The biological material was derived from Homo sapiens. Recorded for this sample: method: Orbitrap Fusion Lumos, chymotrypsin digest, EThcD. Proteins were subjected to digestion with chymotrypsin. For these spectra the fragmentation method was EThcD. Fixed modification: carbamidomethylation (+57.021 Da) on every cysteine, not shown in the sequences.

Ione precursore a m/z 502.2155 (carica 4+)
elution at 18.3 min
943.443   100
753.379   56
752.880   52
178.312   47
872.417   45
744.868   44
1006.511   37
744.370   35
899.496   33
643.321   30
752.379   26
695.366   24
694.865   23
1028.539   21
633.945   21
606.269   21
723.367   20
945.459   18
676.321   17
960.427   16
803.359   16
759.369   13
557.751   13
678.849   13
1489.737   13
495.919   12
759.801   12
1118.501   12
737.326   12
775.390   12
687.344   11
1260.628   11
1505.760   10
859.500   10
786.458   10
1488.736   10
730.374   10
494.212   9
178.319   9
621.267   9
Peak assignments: 557.75 (c9^2) | 621.27 (c5) | 737.33 (y12^2) | 759.80 (c12^2)
Sequence: CEKDAQEVHCDEATKW (90%)
PTMs: only the fixed ones | Formula: C82H124N24O31S2 | Mass error: +1.2 ppm | Explained intensity: 5% | Bond coverage: 4 of 15 | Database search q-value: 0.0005 | Residues the ladder does not order: C1-D4, Q6-H9, C10-E12, A13-W16